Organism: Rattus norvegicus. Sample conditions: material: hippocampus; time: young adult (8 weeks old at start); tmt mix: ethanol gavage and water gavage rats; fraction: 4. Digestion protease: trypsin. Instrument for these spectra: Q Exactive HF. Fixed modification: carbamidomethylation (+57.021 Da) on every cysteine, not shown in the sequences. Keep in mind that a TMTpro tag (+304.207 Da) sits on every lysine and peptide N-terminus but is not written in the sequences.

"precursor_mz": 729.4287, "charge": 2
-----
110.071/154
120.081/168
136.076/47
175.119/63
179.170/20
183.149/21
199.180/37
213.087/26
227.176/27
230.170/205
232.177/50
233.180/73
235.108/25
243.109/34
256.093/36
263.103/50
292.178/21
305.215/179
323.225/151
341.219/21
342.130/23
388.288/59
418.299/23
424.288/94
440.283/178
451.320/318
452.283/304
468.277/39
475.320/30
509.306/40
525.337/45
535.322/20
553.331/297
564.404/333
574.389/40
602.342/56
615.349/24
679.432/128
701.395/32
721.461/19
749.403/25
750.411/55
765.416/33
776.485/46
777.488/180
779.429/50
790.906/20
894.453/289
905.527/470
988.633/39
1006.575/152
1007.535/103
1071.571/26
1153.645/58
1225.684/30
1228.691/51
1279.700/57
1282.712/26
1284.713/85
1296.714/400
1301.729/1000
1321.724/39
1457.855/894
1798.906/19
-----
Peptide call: FTPEDLK - 98%
Modifications: only the fixed ones
Formula: C55[13C]14H110N10[15N]4O19
Error: +0.4 ppm
Backbone bonds with an ion: 5 of 6
Protein: Centrosomal protein of 41 kDa (Cep41, Q4KM37)
Protein positions: 268-274
Precursor neutral mass: 1456.843 Da
Peak assignments: prec = 1457.855; y5 = 905.527; y2 = 564.404; y1 = 451.320; b1 = 452.283; b2 = 553.331; b5 = 894.453; tag ion = 305.215; Imm-F = 120.081; y6 = 1006.575; y3 = 679.432; b6 = 1007.535; a1 = 424.288; b4 = 779.429; a2 = 525.337; internal-PED = 342.130; b2-H2O = 535.322